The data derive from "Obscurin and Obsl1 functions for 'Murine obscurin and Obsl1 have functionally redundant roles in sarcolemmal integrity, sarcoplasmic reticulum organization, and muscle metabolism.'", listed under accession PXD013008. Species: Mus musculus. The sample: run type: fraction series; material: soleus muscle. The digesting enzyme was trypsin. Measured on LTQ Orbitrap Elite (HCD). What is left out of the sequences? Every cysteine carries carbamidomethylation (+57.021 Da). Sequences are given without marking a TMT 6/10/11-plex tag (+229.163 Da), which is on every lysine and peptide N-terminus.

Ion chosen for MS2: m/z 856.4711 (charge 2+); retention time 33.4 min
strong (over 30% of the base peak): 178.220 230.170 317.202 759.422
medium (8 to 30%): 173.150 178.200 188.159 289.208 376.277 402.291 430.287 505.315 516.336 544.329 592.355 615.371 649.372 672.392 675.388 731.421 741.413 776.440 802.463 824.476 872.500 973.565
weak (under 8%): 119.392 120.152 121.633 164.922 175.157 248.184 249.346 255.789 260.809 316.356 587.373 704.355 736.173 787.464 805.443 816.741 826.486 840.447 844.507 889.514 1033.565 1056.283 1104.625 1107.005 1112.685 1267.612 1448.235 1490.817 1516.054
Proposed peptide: SLNAGSLTM[Oxidation]SEK
How sure: 0.99
Modified residues: oxidation on M9; Chemical formula: C66[13C]8H128N16[15N]2O25S; Calculated mass: 1710.9228 Da; Share of listed intensity explained: 62%; Bonds covered: 11 of 11; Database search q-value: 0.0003; Protein match: UTP--glucose-1-phosphate uridylyltransferase (Ugp2, Q91ZJ5); Residues: 410-421; Organism: Mus musculus; Measured neutral mass: 1710.928 Da; Order taken from the database: none
Peak labels: tag ion 230.170, b1+ 317.202, b6+ 759.422, y1+ 376.277, b3+ 544.329, parent-CH4SO++ 824.476, b2+ 430.287, y5-CH4SO+ 776.440, b5+ 672.392, a3+ 516.336, a2+ 402.291, a1+ 289.208, y3+ 592.355, y4-CH4SO+ 675.388, y2+ 505.315, b7+ 872.500, b4+ 615.371, b8+ 973.565, b6-H2O+ 741.413, a4+ 587.373, a7+ 844.507, y5+ 840.447